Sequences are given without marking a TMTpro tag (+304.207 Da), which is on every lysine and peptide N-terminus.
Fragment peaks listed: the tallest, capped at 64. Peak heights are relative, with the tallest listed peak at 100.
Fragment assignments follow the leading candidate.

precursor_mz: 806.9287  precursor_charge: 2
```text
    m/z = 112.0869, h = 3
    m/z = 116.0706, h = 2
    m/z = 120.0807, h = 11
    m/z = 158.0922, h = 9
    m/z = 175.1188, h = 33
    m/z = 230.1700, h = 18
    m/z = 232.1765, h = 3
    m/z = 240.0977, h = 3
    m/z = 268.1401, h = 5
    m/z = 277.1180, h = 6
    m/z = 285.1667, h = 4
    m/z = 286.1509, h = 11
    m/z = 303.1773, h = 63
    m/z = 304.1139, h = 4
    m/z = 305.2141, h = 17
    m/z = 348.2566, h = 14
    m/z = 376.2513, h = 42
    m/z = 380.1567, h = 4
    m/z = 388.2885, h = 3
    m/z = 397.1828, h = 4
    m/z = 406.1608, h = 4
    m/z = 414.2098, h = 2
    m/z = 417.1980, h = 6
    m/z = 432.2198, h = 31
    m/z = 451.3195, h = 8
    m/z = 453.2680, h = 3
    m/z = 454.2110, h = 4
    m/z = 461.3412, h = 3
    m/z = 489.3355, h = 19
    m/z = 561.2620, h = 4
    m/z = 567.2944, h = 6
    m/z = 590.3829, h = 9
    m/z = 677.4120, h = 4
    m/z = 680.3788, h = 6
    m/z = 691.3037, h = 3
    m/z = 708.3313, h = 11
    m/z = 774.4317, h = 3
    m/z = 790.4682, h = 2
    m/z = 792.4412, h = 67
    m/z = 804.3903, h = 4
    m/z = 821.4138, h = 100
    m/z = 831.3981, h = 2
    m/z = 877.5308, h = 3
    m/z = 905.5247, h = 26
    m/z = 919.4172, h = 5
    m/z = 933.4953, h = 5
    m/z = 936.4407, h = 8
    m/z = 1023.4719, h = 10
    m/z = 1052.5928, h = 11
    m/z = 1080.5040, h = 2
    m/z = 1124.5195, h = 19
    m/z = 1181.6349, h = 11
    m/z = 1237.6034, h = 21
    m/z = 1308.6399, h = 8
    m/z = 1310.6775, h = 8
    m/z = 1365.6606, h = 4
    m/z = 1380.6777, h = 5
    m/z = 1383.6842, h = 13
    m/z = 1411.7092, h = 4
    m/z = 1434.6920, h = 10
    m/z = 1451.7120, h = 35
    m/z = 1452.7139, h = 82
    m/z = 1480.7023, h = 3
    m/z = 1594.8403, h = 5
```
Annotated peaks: 175.1188 = y1 +R, 303.1773 = y2 +Q, 432.2198 = y3 +E, 561.2620 = y4 +E, 708.3313 = y5 +F, 821.4138 = y6 +I, 936.4407 = y7 +D, 1023.4719 = y8 +S, 1124.5195 = y9 +T, 1237.6034 = y10 +L, 376.2513 = b1 +A, 489.3355 = b2 +L, 590.3829 = b3 +T, 677.4120 = b4 +S, 792.4412 = b5 +D, 905.5247 = b6 +I, 1052.5928 = b7 +F, 1181.6349 = b8 +E, 1310.6775 = b9 +E, 158.0922 = y1-17, 285.1667 = y2-18, 286.1509 = y2-17, 414.2098 = y3-18, 691.3037 = y5-17, 804.3903 = y6-17, 919.4172 = y7-17, 774.4317 = b5-18, 348.2566 = a1, 461.3412 = a2, 877.5308 = a6, 277.1180 = FE internal, 304.1139 = TSD internal, 406.1608 = FEE internal, 417.1980 = LTSD internal, 112.0869 = immonium R-17, 120.0807 = immonium F, 305.2141 = whole tag
Interpretation: ALTSDIFEEQR 0.99
Modified residues: only the fixed ones
Precursor mass error: -0.0 ppm
Backbone bonds with an ion: 10 of 10
Protein: Ribosyldihydronicotinamide dehydrogenase [quinone] (Nqo2, Q9JI75)
Position in protein: 80-90
Organism: Mus musculus
Precursor neutral mass: 1611.843 Da

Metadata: Biological source: Mus musculus. Sample details: strain: C57BL/6J; genotype: wild type; mixed in run: ages 6, 15, 24 and 30 months. The sample was digested using trypsin. Which instrument? Orbitrap Fusion Lumos.